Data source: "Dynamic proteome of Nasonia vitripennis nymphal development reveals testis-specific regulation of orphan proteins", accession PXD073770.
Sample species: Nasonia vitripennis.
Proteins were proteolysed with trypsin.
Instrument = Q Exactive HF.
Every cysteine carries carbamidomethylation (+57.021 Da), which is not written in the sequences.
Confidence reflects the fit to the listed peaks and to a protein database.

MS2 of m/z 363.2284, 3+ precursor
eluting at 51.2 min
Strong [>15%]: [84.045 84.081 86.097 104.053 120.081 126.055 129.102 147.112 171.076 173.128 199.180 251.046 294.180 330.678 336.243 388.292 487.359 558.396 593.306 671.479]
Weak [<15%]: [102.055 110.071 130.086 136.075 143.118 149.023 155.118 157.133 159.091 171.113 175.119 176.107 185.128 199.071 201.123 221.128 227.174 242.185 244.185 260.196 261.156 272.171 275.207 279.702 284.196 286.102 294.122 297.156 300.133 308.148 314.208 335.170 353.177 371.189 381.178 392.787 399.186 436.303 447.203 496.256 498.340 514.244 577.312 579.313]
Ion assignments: imm. E-H2O 84.045, imm. K-NH3 84.081, imm. L/I 86.097, a1 102.055, y1-H2O 129.102, y1-NH3 130.086, y1 147.112, b2-H2O 199.071, y4 2+ 244.185, y2 275.207, y5 2+ 279.702, int LAV 284.196, b3-H2O 286.102, int SIL 314.208, y6 2+ 336.243, y3 388.292, y7 2+ 392.787, b4-H2O 399.186, y8 2+ 436.303, y4 487.359, y5 558.396, y6 671.479
Ranking:
1. ESSILAVLKK (prob. 99%)
PTMs: none; Molecular formula: C49H90N12O15; Precursor mass error: -1.4 ppm; Bond coverage: 8 of 9; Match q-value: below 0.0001; Species: Nasonia vitripennis